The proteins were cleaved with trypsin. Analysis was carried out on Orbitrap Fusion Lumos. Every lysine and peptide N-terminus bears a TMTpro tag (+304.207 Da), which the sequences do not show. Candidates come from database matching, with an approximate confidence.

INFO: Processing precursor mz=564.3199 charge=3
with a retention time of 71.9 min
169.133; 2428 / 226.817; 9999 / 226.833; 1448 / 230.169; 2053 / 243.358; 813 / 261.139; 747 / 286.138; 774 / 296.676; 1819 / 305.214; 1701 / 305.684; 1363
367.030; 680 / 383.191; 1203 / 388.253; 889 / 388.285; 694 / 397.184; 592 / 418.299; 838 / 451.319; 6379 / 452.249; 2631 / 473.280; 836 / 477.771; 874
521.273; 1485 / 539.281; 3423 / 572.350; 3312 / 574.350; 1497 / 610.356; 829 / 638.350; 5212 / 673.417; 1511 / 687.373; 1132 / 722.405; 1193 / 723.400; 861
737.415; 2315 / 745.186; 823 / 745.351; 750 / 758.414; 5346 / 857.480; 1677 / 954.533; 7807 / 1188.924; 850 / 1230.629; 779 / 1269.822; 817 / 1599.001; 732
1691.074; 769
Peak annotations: 286.138 (internal-VAD) | 305.214 (cleaved tag) | 383.191 (internal-PVAD) | 452.249 (b1) | 473.280 (y4) | 477.771 (y9++) | 521.273 (b2-H2O) | 539.281 (b2) | 572.350 (y5) | 574.350 (b3-CH4SO) | 610.356 (a3) | 638.350 (b3) | 673.417 (b4-CH4SO) | 687.373 (y6) | 737.415 (b4) | 758.414 (y7) | 857.480 (y8) | 954.533 (y9)
Plausible peptides:
1. M(ox)SVVPVADVLQGR (near certain)
Calculated monoisotopic mass: 1689.9408 Da
Precursor mass error: -1.7 ppm
Explained intensity: 53%
Bonds covered: 9 of 12
Stretches of unproven order: L10-R13